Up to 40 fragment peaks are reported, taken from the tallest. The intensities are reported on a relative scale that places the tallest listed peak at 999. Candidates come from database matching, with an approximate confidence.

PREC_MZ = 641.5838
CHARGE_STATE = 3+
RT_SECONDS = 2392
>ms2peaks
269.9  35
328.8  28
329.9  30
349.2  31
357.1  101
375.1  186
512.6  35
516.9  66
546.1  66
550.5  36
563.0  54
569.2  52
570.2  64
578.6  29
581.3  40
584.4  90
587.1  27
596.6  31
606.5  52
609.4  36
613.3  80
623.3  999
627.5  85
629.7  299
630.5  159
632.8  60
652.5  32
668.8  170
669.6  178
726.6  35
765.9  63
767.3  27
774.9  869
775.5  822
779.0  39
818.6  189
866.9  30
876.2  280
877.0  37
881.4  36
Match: GDDSPDPDDKGGDSTDSDK, probability 99%
Formula: C73H111N21O40 | Theoretical neutral mass: 1921.7297 Da | Cleavages seen: 9 of 18 | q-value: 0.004 | Protein match: Uncharacterized protein (TNCV_844411, A0A8X7BLG6) | Position in protein: 1264-1282 | Species: Trichonephila clavipes | Measured neutral mass: 1921.730 Da | Order not shown by the fragments: G1-D2, P5-D6, P7-D8, D9-K10, D13-D16, S17-K19
Assigned peaks:
y3	349.2
y7	767.3
y9	881.4
y11++	563.0
y13++	668.8
y15++	774.9
y16++	818.6
y17++	876.2
y17+++	584.4
b4	375.1
b6	587.1
b11++	550.5
b4-H2O	357.1
b6-H2O	569.2
b13-H2O++	627.5

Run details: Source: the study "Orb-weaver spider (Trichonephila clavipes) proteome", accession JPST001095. The sample was prepared from Trichonephila clavipes. Peptides were generated by digestion with trypsin. The mass spectrometer used for acquisition was LTQ Orbitrap. Low-resolution MS/MS; allow 0.5 m/z on fragment masses.